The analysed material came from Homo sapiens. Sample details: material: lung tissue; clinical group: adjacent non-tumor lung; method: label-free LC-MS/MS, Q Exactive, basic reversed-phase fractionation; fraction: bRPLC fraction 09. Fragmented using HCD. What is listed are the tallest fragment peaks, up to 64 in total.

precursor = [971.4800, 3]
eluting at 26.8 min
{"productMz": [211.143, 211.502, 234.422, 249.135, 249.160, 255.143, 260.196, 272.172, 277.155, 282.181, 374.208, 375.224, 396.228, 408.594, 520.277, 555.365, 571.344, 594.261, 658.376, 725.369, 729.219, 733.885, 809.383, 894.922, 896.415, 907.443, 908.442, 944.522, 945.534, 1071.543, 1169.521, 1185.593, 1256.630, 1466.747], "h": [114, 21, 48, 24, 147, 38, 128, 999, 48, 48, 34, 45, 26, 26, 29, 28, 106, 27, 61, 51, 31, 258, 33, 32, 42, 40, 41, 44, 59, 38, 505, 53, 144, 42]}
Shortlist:
- DKNGPEQWSKLYPIANGNNQSPVDIK (probable)
Modifications: none | Molecular formula: C128H198N36O42 | Calculated monoisotopic mass: 2911.4464 Da | Error: -9.7 ppm | Intensity explained: 30% | Cleavages seen: 8 of 25 | Protein: Carbonic anhydrase 1 (CA1, P00915) | Protein positions: 10-35 | Measured neutral mass: 2911.418 Da | Order not fixed by the main ion series: D1-Y12, P13-I14, G17-Q20, P22-V23, I25-K26
Ion assignments: 260.196 [y2], 282.181 [int. PIA], 374.208 [int. LYP], 375.224 [y3], 571.344 [y5], 658.376 [y6], 725.369 [y14-17^2+], 733.885 [y14^2+], 1071.543 [y10], 1185.593 [y11], 1256.630 [y12], 1466.747 [y14]